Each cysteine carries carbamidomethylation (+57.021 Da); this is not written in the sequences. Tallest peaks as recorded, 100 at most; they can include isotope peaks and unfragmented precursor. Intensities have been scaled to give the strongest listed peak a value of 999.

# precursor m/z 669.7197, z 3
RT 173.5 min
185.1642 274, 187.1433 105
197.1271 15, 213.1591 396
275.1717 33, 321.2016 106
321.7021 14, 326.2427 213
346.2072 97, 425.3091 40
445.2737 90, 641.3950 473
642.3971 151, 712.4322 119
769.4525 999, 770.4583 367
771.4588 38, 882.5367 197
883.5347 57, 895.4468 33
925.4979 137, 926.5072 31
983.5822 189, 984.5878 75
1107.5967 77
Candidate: VLLVANGEEVTIGAPVVAGAK
Estimated probability: 99%
PTMs: none | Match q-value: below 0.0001 | From protein: Large ribosomal subunit protein bL21 (rplU, Q88Q10) | Species: Pseudomonas putida | Precursor neutral mass: 2006.137 Da | Residues whose order the peaks leave open: V1-L2, A5-E9, P15-V16, G19-K21
Peaks accounted for: 275.17 = y3, 346.21 = y4, 445.27 = y5, 641.40 = y7, 321.20 = y7^2, 712.43 = y8, 769.45 = y9, 882.54 = y10, 983.58 = y11, 213.16 = b2, 326.24 = b3, 425.31 = b4, 925.50 = b9, 1107.60 = b11-18, 185.16 = a2, 197.13 = int(PV), 321.70 = y7^2 13C, 642.40 = y7 13C, 770.46 = y9 13C, 771.46 = y9 13C2, 883.53 = y10 13C, 926.51 = b9 13C, 984.59 = y11 13C

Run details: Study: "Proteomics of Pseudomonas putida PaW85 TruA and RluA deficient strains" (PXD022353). The sample under study is from Pseudomonas putida KT2440. Conditions of this sample: strain: PaW85 (KT2440 isogenic); material: whole cells; genotype: wild type; medium: M9 glucose + casamino acids; time: mid-log phase. Digestion enzyme: trypsin. Data were collected on LTQ Orbitrap XL.